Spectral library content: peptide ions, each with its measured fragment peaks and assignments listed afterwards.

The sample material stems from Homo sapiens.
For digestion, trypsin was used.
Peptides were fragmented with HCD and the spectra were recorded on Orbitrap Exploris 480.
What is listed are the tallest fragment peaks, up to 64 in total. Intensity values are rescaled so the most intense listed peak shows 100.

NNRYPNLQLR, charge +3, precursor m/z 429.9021
120.081;4
129.102;6
130.087;2
136.076;21 = immonium Y
147.113;4
149.045;20
150.046;2
158.093;3 = y1-NH3
167.056;15
168.055;2
175.119;15 = y1
212.103;2
216.051;3
222.603;2
225.043;5
228.457;7
228.489;3
231.117;2
243.609;3
252.121;2
260.634;5
280.165;2
288.203;16 = y2
324.986;2
326.157;3
341.018;23
342.996;3
351.141;4
359.028;100
361.027;2
368.168;3 = b3-NH3
385.194;10 = b3
390.194;2
397.710;4
399.238;5 = y3-NH3
416.261;14 = y3
472.198;2
473.775;2
486.212;2
489.220;3
514.203;4
520.261;3 = a4
521.790;2 = y8-NH3^2+
529.345;10 = y4
530.305;5 = y8^2+
531.235;3 = b4-NH3
539.330;4
548.256;6 = b4
578.808;2 = y9-NH3^2+
579.319;4
583.801;2
587.325;8 = y9^2+
592.323;4
609.331;2
626.365;2 = y5-NH3
643.389;6 = y5
654.353;8
693.365;3
725.308;2
740.440;6 = y6
742.327;4 = b6-NH3
759.346;6 = b6
794.418;2
1172.217;2
Probability: 0.99

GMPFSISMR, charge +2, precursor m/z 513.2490
120.081;51 = immonium F
129.066;3
129.102;20
130.066;4
130.087;5
136.076;18
143.081;3
143.118;3
147.113;9
158.093;5 = y1-NH3
159.092;5
161.074;27 = a2
169.134;3
171.113;3
173.128;3 = internal SI-CO
175.119;22 = y1
183.149;3
187.144;9
189.068;8 = b2
197.129;4
200.140;3
201.123;3 = internal SI
207.113;3
215.139;4
217.133;60
219.150;3
226.119;3
228.099;2
228.457;7
228.489;4
233.165;4
242.151;3
244.165;4
245.128;20 = y4-NH3^2+
260.196;3
261.158;3
272.173;10
288.203;5
289.133;3 = y2-NH3
306.159;2 = y2
314.150;4 = internal PFS-H2O
322.187;3
332.158;8 = internal PFS
376.161;6 = y3-NH3
393.192;13 = y3
399.229;4
410.211;10 = y7-H2O^2+
417.248;3
419.218;30 = y7^2+
427.233;2
506.275;10 = y4
563.301;2
575.294;3 = y5-H2O
593.306;100 = y5
660.382;2
666.368;4
672.676;3
683.381;2
722.365;6 = y6-H2O
739.355;3
740.375;77 = y6
820.408;4 = y7-NH3
837.428;67 = y7
911.433;3
Probability: 0.99